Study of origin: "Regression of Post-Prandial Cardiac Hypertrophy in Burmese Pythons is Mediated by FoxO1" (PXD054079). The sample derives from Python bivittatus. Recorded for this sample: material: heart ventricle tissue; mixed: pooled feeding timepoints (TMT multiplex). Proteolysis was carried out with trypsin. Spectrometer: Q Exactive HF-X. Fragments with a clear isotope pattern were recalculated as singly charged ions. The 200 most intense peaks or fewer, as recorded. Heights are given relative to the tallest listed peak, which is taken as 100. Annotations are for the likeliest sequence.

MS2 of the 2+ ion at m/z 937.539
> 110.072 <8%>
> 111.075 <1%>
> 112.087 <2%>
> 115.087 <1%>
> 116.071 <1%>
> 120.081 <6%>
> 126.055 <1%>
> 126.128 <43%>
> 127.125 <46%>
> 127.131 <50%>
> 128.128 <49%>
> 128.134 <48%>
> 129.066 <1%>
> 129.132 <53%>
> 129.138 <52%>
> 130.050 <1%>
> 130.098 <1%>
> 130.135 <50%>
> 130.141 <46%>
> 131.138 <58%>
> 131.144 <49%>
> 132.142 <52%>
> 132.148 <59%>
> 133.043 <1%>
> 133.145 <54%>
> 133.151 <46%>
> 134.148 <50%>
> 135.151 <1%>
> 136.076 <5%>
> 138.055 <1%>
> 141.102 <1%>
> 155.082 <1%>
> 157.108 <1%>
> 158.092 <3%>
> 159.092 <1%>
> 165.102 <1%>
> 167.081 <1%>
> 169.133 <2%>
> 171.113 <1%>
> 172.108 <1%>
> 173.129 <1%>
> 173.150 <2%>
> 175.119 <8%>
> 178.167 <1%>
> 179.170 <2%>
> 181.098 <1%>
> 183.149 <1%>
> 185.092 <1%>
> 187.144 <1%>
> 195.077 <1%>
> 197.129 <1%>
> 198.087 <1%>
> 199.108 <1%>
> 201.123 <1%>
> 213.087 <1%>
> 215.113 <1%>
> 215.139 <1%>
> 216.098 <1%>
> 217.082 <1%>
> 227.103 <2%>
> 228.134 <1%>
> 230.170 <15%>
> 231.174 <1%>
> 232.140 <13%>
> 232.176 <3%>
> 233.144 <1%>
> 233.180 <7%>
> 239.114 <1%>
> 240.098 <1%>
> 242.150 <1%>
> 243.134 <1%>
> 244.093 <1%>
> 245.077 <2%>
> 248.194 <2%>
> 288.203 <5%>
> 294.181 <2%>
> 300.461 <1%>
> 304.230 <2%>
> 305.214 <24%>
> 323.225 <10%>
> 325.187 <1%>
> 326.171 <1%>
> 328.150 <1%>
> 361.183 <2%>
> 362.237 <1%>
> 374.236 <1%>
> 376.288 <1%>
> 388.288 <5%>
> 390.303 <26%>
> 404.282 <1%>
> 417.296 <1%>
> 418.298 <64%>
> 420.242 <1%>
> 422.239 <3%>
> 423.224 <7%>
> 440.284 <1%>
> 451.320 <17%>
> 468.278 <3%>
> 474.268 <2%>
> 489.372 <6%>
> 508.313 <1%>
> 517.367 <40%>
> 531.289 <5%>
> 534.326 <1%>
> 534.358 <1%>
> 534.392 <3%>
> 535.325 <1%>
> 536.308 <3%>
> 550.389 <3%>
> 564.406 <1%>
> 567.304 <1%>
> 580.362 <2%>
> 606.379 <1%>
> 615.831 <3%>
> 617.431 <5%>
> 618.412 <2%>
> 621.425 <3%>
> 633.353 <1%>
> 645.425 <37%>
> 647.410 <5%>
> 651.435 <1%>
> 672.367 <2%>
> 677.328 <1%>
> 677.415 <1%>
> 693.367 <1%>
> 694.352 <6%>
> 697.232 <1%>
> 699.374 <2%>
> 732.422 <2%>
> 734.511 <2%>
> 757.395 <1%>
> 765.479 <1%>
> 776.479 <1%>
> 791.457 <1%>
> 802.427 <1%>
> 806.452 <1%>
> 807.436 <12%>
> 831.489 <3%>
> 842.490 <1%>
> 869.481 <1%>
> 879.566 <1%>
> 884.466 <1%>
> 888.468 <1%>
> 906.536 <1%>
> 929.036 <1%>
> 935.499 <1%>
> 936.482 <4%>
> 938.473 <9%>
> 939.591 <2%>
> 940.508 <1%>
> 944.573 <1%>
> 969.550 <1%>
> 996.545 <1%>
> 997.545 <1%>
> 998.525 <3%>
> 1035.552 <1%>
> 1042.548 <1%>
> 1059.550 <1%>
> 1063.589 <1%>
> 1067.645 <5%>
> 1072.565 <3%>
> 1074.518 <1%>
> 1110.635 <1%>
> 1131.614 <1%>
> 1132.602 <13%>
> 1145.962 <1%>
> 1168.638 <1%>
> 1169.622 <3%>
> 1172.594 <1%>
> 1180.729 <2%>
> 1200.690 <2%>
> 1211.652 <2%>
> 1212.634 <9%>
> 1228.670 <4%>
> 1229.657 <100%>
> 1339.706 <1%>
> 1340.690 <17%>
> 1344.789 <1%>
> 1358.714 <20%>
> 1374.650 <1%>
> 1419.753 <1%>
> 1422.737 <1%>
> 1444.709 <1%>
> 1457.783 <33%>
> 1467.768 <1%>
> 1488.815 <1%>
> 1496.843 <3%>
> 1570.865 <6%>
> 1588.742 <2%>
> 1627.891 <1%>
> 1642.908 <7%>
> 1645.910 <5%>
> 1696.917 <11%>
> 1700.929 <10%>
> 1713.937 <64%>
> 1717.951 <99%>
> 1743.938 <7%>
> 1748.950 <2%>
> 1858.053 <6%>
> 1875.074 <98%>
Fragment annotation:
- 112.087: Imm-R-17
- 126.128: tag reporter
- 127.125: tag reporter
- 127.131: tag reporter
- 128.128: tag reporter
- 128.134: tag reporter
- 129.132: tag reporter
- 129.138: tag reporter
- 130.135: tag reporter
- 130.141: tag reporter
- 131.138: tag reporter
- 131.144: tag reporter
- 132.142: tag reporter
- 132.148: tag reporter
- 133.145: tag reporter
- 133.151: tag reporter
- 134.148: tag reporter
- 135.151: tag reporter
- 136.076: Imm-Y
- 157.108: y1-18
- 158.092: y1-17
- 169.133: int(PV-28)
- 171.113: int(GL)
- 175.119: y1
- 197.129: int(PV)
- 215.113: y2-17
- 215.139: int(Q[Deamidated]I-28)
- 228.134: int(VQ)
- 232.140: y2
- 233.144: y2 iso1
- 243.134: int(Q[Deamidated]I)
- 294.181: int(PPV)
- 305.214: tag ion
- 325.187: int(VQP)
- 326.171: int(PVQ[Deamidated])
- 361.183: y3
- 390.303: a1
- 418.298: b1
- 422.239: int(VQPP)
- 423.224: int(PPVQ[Deamidated])
- 474.268: y4
- 489.372: a2
- 517.367: b2
- 531.289: y5
- 536.308: int(PPVQ[Deamidated]I)
- 617.431: a3
- 645.425: b3
- 677.328: y6-17
- 694.352: y6
- 699.374: int(PPVQ[Deamidated]IY)
- 807.436: y7
- 1035.552: y9
- 1067.645: b7
- 1132.602: y10
- 1180.729: b8
- 1211.652: y11-18
- 1212.634: y11-17
- 1229.657: y11
- 1339.706: y12-18
- 1340.690: y12-17
Peptide call: [TMTpro]-LVQPPVQ[Deamidated]IYGLEGR (fairly high, 90%)
Modified residues: a TMTpro tag on the N-terminus and deamidation on Q7 | Formula: C80[13C]7H141N19[15N]2O24 | Matched intensity: 67% | Bond coverage: 12 of 13 | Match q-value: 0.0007 | Protein: ATP synthase peripheral stalk subunit OSCP, mitochondrial (ATP5PO, A0A9F2MVE1) | Species: Python bivittatus | Observed mass: 1873.063 Da